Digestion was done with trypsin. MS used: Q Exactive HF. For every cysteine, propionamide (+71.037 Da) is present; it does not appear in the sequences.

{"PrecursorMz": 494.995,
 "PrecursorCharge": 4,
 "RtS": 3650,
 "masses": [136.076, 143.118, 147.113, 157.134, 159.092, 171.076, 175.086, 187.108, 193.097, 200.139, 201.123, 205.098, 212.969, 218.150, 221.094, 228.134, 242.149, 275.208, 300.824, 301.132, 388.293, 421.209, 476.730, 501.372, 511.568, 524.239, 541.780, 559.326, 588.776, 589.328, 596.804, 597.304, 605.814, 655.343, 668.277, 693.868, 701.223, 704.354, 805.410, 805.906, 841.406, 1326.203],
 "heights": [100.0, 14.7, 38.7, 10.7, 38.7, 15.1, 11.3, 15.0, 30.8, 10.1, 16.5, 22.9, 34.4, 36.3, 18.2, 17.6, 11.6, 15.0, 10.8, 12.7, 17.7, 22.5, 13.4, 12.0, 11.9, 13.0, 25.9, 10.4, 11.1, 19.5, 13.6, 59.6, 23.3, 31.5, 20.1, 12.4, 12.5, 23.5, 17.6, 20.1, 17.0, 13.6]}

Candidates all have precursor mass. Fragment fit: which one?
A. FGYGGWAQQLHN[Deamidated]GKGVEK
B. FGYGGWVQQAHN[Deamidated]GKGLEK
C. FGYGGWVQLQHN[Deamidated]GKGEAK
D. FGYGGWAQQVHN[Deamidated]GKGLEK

FGYGGWVQLQHN[Deamidated]GKGEAK, candidate C. A count of matched b and y ions gives 5 for A, 7 for B, 12 for C and 5 for D.

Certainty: firm, 99%
Fragment annotation:
147.11: y1
218.15: y2
589.33: y6
704.35: y7
841.41: y8
421.21: y8++
541.78: y10++
605.81: y11++
655.34: y12++
805.41: y15++
205.10: b2
668.28: b6
200.14: y2-H2O
201.12: y2-NH3
476.73: y9-NH3++
596.80: y11-H2O++
597.30: y11-NH3++
228.13: int. VQ
242.15: int. QL
136.08: Imm-Y
159.09: Imm-W
805.91: y15++ 13C